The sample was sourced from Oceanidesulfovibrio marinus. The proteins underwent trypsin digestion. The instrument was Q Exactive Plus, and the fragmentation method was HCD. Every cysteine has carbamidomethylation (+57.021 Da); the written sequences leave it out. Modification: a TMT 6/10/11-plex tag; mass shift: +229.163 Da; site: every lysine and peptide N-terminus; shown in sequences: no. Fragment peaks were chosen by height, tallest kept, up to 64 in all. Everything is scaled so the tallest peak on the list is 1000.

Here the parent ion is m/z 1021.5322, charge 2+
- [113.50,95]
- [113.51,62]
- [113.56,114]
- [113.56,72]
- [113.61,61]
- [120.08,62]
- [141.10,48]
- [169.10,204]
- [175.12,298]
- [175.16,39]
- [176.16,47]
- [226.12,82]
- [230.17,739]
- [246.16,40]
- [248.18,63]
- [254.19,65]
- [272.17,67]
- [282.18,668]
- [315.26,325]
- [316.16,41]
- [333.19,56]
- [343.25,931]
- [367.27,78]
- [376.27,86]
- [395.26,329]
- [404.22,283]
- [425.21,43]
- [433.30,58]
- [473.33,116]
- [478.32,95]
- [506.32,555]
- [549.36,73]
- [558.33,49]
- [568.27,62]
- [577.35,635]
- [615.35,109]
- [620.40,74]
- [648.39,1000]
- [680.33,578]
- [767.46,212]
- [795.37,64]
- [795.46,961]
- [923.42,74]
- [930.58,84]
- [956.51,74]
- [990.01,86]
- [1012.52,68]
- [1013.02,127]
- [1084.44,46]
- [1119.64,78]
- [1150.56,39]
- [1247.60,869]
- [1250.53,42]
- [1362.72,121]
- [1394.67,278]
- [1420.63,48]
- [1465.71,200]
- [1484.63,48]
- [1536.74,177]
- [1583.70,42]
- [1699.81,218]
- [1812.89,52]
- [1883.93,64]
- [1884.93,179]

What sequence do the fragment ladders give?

Since the precursor at m/z 1021.5322 has charge 2+, its neutral mass is 2041.050 Da.

y series (read from the C-terminus; start 19.018, water plus a proton):
y1 175.12: +156.10 = R
y2 246.16: +71.04 = A
y3 333.19: +87.03 = S
y4 404.22: +71.03 = A
y6 680.33: +276.11 = a gap, perhaps E + F
y8 923.42: +243.09 = a gap, perhaps D + Q, or E + N, or G + W
y10 1150.56: +227.14 = a gap, perhaps A + R, or L/I + N, or Q + V
y11 1247.60: +97.04 = P
y12 1394.67: +147.07 = F
y13 1465.71: +71.04 = A
y14 1536.74: +71.03 = A
y15 1699.81: +163.07 = Y
Step from the last y ion to MH+: 342.25 = L/I with the terminal +229.16

Here is the b series, read from the N-terminus and starting from a proton (1.007):
b1 343.25: +342.24 = L/I with the terminal +229.16
b2 506.32: +163.07 = Y
b3 577.35: +71.03 = A
b4 648.39: +71.04 = A
b5 795.46: +147.07 = F
b 1119.64: +324.18 = unidentified residues
b 1362.72: +243.08 = a gap, perhaps D + Q, or E + N

These steps get as far as LYAAFP{227.14}{243.08}{276.11}ASAR, leaving the gaps open. I and L are not distinguished.

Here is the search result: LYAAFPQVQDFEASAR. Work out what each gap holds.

QV weighs 227.127, for the gap of 227.14.
QD weighs 243.086, for the gap of 243.08.
FE weighs 276.111, for the gap of 276.11.
Total: 2041.047 Da calculated, 2041.050 Da from the precursor.

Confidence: 0.99
Fragment ions: 120.08 (immonium F) | 175.12 (y(1)) | 226.12 (internal PQ) | 230.17 (intact tag) | 246.16 (y(2)) | 315.26 (a(1)) | 316.16 (y(3)-NH3) | 333.19 (y(3)) | 343.25 (b(1)) | 404.22 (y(4)) | 478.32 (a(2)) | 506.32 (b(2)) | 549.36 (a(3)) | 568.27 (internal PQVQD) | 577.35 (b(3)) | 620.40 (a(4)) | 648.39 (b(4)) | 680.33 (y(6)) | 767.46 (a(5)) | 795.46 (b(5)) | 923.42 (y(8)) | 1012.52 (prec-H2O 2+) | 1013.02 (prec-NH3 2+) | 1119.64 (b(8)) | 1150.56 (y(10)) | 1247.60 (y(11)) | 1362.72 (b(10)) | 1394.67 (y(12)) | 1465.71 (y(13)) | 1536.74 (y(14)) | 1699.81 (y(15))